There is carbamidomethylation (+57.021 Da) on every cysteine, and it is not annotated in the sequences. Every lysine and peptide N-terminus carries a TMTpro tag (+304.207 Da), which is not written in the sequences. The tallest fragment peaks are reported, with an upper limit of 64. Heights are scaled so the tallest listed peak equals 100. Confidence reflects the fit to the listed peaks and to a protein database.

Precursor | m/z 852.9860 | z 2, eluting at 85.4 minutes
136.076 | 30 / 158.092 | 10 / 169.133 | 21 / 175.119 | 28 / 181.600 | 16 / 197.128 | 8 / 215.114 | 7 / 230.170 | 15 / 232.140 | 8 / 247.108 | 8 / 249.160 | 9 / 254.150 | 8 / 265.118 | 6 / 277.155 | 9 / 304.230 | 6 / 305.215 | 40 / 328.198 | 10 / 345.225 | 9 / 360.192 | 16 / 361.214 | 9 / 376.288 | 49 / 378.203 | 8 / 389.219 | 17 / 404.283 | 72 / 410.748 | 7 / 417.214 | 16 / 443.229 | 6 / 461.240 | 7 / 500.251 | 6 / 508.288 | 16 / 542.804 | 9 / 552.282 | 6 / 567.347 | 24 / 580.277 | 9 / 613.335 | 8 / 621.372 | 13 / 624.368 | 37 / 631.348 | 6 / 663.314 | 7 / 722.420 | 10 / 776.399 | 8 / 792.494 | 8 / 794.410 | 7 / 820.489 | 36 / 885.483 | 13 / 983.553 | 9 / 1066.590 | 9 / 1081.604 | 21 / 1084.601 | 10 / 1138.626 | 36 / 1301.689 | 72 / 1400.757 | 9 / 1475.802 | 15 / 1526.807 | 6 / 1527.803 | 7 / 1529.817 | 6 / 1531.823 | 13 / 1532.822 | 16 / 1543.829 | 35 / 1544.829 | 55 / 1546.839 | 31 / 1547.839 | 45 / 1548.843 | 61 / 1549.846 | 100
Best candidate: VYGPVYTLYLGR [high]
PTMs: only the fixed ones
Molecular formula: C76[13C]7H126N16[15N]2O20
Intensity explained: 56%
Bond coverage: 10 of 11
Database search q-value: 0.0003
Matched peaks: 136.076 [immonium Y], 158.092 [y1-NH3], 169.133 [internal PV-CO], 175.119 [y1], 197.128 [internal PV], 215.114 [y2-NH3], 232.140 [y2], 247.108 [internal YT-H2O], 249.160 [internal LY-CO], 254.150 [internal GPV], 265.118 [internal YT], 277.155 [internal LY], 305.215 [tag ion], 328.198 [y3-NH3], 345.225 [y3], 360.192 [internal PVY], 376.288 [a1], 378.203 [internal YTL], 404.283 [b1], 417.214 [internal YGPV], 461.240 [internal PVYT], 508.288 [y4], 567.347 [b2], 621.372 [y5], 624.368 [b3], 722.420 [y6], 792.494 [a5], 820.489 [b5], 885.483 [y7], 983.553 [b6], 1066.590 [b7-H2O], 1081.604 [y9], 1084.601 [b7], 1138.626 [y10], 1301.689 [y11]

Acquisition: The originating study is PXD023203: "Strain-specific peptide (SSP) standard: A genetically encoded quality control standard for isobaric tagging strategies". Sample source (organism): Mus musculus. Proteins were digested with trypsin. Measured on Orbitrap Eclipse (HCD).